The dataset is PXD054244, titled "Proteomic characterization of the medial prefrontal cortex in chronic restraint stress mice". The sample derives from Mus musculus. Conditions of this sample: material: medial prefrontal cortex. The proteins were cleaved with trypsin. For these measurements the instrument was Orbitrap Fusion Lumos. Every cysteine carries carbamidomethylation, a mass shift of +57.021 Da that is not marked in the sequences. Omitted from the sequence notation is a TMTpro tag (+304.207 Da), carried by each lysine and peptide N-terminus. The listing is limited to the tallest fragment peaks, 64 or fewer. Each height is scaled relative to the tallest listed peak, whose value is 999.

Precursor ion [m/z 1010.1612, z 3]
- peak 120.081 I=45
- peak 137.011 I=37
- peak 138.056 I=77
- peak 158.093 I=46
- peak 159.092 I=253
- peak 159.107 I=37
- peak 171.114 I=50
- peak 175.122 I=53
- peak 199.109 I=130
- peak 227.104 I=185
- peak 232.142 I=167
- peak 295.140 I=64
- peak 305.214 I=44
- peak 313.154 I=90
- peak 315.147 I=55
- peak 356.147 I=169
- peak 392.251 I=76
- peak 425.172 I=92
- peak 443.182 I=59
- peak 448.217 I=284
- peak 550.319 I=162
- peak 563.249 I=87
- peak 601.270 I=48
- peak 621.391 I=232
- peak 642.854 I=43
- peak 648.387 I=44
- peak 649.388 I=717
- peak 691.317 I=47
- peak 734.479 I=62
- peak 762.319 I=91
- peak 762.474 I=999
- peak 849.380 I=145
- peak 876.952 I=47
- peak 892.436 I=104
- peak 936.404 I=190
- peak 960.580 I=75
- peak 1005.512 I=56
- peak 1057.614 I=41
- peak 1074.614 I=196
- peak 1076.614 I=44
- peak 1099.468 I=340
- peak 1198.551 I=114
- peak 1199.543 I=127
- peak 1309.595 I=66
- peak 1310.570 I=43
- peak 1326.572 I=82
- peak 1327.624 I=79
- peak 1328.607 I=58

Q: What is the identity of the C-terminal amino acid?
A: It is arginine (R).

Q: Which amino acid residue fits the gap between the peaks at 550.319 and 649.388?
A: Observed difference: 99.069. Matching residue: valine (V). Residue mass: 99.068.

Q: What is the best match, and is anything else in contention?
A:
* STGVLPTNPEESWQVYSSAQDSEGR	0.99

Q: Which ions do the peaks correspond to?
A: 175.122 -> y1, 232.142 -> y2, 448.217 -> y4, 563.249 -> y5, 691.317 -> y6, 849.380 -> y8, 936.404 -> y9, 1099.468 -> y10, 1198.551 -> y11, 1326.572 -> y12, 392.251 -> b1, 550.319 -> b3, 649.388 -> b4, 762.474 -> b5, 960.580 -> b7, 1074.614 -> b8, 158.093 -> y1-NH3, 1309.595 -> y12-NH3, 1310.570 -> y24-NH3(2+), 621.391 -> a4, 734.479 -> a5, 171.114 -> int. PT-CO, 199.109 -> int. PT, 227.104 -> int. PE, 295.140 -> int. PTN-H2O, 313.154 -> int. PTN, 315.147 -> int. WQ, 356.147 -> int. PEE, 443.182 -> int. PEES, 159.092 -> imm. W, 305.214 -> intact tag

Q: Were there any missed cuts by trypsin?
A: Zero missed sites.

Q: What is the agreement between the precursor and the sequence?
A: Calculated m/z: 1010.1534; error: +7.8 ppm.